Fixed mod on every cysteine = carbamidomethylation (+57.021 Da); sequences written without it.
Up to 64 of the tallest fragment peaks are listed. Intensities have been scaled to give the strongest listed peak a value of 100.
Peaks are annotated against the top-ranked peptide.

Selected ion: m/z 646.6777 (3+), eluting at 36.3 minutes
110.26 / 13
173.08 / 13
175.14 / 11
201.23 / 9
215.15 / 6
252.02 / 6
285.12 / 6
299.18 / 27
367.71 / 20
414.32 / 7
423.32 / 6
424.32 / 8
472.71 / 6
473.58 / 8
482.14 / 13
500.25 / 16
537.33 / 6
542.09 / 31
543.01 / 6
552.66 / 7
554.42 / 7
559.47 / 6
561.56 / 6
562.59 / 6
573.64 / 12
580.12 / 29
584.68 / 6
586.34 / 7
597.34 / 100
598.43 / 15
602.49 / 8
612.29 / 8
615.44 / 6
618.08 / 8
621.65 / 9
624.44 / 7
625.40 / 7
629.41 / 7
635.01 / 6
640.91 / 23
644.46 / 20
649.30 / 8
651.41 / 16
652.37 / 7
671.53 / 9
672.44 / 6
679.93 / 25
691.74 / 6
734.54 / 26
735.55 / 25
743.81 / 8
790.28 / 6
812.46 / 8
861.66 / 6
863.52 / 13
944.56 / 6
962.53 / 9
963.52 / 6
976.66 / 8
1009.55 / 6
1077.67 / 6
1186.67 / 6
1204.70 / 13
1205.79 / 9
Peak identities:
ion	m/z
y(5)	597.34
y(14)^3	542.09
y(15)^3	580.12
y(5)^2	299.18
y(6)	734.54
y(12)^2	679.93
prec-H2O^3	640.91
y(11)^2	644.46
y(6)^2	367.71
y(4)	500.25
b(6)	651.41
y(5) M+1	598.43
y(7)	863.52
b(11)	1204.70
imm. H	110.26
b(9)^2	482.14
a(2)	173.08
y(1)	175.14
b(12)^2	671.53
b(9)	962.53
b(11) M+1	1205.79
b(2)	201.23
y(16)^3	618.08
y(13)^2	743.81
y(14)^2	812.46
y(8)	976.66
b(6) M+1	652.37
b(9) M+1	963.52
b(9)-H2O	944.56
y(9)	1077.67
b(11)-H2O	1186.67
Rank 1: SLNHQAPLTIEHPPVER, probability 0.99
PTMs: none
Formula: C85H136N26O26
Mass error: -0.3 ppm
Matched intensity: 68%
Cleavages seen: 13 of 16
Neutral mass: 1937.011 Da

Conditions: The material is from Methylorubrum extorquens PA1. Experimental condition: strain: PA1; material: bacterial cells. Enzymatic digestion was performed using trypsin. The instrument was Orbitrap Fusion, and the fragmentation method was HCD. Fragment masses are of low resolution, good to about 0.5 m/z.